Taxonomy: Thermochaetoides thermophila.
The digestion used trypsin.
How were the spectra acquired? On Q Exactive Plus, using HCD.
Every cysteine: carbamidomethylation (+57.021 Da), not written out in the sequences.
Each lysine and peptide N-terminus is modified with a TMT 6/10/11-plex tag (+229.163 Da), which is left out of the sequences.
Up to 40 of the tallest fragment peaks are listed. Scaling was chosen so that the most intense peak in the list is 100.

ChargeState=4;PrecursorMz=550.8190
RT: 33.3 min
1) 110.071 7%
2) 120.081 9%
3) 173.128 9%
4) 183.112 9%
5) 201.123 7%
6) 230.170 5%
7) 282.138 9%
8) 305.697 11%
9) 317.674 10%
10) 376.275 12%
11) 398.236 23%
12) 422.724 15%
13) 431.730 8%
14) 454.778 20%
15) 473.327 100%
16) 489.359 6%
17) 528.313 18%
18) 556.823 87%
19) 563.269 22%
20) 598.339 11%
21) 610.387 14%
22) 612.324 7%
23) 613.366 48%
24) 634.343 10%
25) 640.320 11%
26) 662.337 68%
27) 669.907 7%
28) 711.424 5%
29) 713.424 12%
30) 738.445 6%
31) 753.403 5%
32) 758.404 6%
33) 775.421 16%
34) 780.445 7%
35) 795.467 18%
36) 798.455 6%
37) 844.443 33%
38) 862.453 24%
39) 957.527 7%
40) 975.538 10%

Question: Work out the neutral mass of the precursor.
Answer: The m/z less the proton mass (1.00728), all multiplied by 4, is 2199.247 Da.

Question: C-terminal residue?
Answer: K, lysine.

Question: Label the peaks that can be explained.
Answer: 376.275 y1 +K, 473.327 y2 +P, 610.387 y3 +H, 305.697 y3++, 738.445 y5 +GA, 795.467 y6 +G, 398.236 y6++, 454.778 y7++ +L, 528.313 y8++ +F, 556.823 y9++ +G, 613.366 y10++ +I, 669.907 y11++ +I, 713.424 y12++ +S, 563.269 b3 +M[Oxidation]EG, 662.337 b4 +V, 775.421 b5 +I, 862.453 b6 +S, 975.538 b7 +I, 598.339 b4-CH4SO, 711.424 b5-CH4SO, 798.455 b6-CH4SO, 844.443 b6-H2O, 957.527 b7-H2O, 634.343 a4, 173.128 int(IS-CO), 183.112 int(IS-H2O), 201.123 int(IS), 110.071 immonium H, 120.081 immonium F, 230.170 tag ion

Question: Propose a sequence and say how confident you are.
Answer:
* M[Oxidation]EGVISIIGFLGGAHPK: 99%

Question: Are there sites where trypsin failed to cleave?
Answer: No.